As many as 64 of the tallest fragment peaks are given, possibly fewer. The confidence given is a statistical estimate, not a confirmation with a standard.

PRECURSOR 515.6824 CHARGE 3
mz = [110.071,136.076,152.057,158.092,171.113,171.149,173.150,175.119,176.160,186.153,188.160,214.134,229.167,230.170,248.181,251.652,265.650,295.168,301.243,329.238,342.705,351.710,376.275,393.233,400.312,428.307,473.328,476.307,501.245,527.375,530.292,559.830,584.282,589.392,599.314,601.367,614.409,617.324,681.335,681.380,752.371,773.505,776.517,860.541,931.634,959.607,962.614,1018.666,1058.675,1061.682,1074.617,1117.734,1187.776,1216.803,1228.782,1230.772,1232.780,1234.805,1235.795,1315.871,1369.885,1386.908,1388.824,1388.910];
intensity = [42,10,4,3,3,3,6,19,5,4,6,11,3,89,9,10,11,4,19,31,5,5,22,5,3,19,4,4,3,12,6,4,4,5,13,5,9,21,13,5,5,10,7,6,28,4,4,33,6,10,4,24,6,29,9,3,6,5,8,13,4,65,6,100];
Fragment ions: 376.275 y1+ +K[TMT6plex], 931.634 y4+ +PTK[TMT6plex], 1018.666 y5+ +S, 1117.734 y6+ +V, 1216.803 y7+ +V, 329.238 b1+ +[TMT6plex]-V, 428.307 b2+ +V, 527.375 b3+ +V, 614.409 b4+ +S, 301.243 a1+, 400.312 a2+, 230.170 cleaved tag
Ranked matches:
  [TMT6plex]-VVVSPTK[TMT6plex]K[TMT6plex], 0.99
PTMs: a TMT 6/10/11-plex tag on the N-terminus, a TMT 6/10/11-plex tag on K7 and a TMT 6/10/11-plex tag on K8; Elemental formula: C63[13C]12H132N13[15N]3O17; Theoretical neutral mass: 1544.0270 Da; Share of listed intensity explained: 37%; Bond coverage: 5 of 7; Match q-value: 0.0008; From protein: Nucleolin (NCL, P19338); Position in protein: 64-71; Taxon: Homo sapiens; Measured neutral mass: 1544.025 Da

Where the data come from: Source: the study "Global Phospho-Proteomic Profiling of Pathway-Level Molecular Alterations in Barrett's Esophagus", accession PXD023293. The specimen is from Homo sapiens. Pilot study mapping proteome and phosphoproteome changes in Barrett's esophagus lesions versus paired adjacent normal squamous tissue and biopsies from non-Barrett's patients. Two cohorts of ten biopsies each (discovery, deeply fractionated; validation, shallow) were TMT-multiplexed, with phosphopeptide enrichment. The sample: material: esophageal biopsy; multiplexed: Barrett's esophagus, paired adjacent normal and non-Barrett's control biopsies. Peptides were generated by digestion with trypsin. Data were collected on Q Exactive HF-X. Fragment peaks have been charge-reduced to 1+ wherever their charge could be determined.